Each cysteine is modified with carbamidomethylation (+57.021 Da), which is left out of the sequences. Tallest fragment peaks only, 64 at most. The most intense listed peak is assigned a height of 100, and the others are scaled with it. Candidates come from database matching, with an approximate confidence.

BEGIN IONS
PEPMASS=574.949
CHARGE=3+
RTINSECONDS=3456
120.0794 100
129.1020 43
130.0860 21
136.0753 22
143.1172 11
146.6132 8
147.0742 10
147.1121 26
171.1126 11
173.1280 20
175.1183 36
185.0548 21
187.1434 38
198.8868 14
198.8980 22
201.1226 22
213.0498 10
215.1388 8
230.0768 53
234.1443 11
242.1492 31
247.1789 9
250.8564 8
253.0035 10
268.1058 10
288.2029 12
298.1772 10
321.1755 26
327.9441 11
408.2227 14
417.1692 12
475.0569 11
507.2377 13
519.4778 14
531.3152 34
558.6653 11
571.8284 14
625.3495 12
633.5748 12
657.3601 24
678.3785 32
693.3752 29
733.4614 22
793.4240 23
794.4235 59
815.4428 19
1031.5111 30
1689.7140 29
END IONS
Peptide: DNFTTIESHFPISSK
Assignment confidence: very strong, 99%
Other possibilities: nothing close
Molecular formula: C77H115N19O26 | Share of listed intensity explained: 41% | Bond coverage: 8 of 14 | Source protein: Putative dynactin subunit (A0A3Q0KGS9) | Species: Schistosoma mansoni | Precursor neutral mass: 1721.825 Da
Fragment ions:
120.0794	imm. F
129.1020	y1-H2O
130.0860	y1-NH3
147.1121	y1
213.0498	b2-NH3
230.0768	b2
234.1443	y2
298.1772	PIS internal
321.1755	y3
408.2227	y7²⁺
531.3152	y5
678.3785	y6
815.4428	y7
1031.5111	y9

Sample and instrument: The sample under study is from Schistosoma mansoni. Sample details: material: esophageal fragment of adult worm; time: adult, 45 days after mouse infection. Proteolysis was carried out with trypsin. Mass spectrometer used: Q Exactive HF.